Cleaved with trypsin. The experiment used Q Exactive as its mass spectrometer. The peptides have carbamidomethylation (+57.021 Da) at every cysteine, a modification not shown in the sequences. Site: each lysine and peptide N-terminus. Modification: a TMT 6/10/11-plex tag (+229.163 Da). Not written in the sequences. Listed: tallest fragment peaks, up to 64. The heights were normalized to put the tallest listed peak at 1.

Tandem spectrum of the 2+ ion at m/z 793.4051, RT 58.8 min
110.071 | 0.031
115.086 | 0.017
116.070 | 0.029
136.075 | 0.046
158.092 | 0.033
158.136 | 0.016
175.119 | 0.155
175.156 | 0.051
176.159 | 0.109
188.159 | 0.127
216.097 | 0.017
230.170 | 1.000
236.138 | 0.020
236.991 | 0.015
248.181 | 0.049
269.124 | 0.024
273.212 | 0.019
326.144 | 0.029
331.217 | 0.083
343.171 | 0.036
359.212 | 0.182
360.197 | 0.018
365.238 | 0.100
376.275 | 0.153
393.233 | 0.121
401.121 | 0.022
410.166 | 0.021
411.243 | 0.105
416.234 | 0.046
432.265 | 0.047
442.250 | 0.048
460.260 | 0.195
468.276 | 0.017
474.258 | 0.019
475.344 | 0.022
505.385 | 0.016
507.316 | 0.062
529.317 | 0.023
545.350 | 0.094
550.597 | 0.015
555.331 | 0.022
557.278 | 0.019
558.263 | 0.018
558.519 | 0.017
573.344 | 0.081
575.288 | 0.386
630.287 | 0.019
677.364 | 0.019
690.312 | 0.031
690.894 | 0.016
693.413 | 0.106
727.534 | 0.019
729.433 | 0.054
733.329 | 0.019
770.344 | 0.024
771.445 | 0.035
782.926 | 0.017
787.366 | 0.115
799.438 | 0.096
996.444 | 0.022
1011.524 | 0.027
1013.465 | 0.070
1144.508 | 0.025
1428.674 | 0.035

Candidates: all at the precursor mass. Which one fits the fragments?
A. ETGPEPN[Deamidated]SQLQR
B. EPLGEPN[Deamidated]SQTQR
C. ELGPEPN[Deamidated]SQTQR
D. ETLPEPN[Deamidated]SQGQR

D. Ion types: b and y; matched: 3 for A, 2 for B, 3 for C and 11 for D.

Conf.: high
Identified fragments: [(230.170, "whole tag"), (575.288, "y5"), (460.260, "b2"), (359.212, "b1"), (175.119, "y1"), (787.366, "y7"), (799.438, "b5"), (545.350, "a3"), (331.217, "a1"), (573.344, "b3"), (1013.465, "y9"), (442.250, "b2-H2O"), (432.265, "a2"), (343.171, "y3-NH3"), (771.445, "a5"), (158.092, "y1-NH3"), (690.312, "y6"), (1011.524, "b7"), (770.344, "y7-NH3"), (996.444, "y9-NH3"), (555.331, "b3-H2O"), (557.278, "y5-H2O"), (360.197, "y3"), (558.263, "y5-NH3")]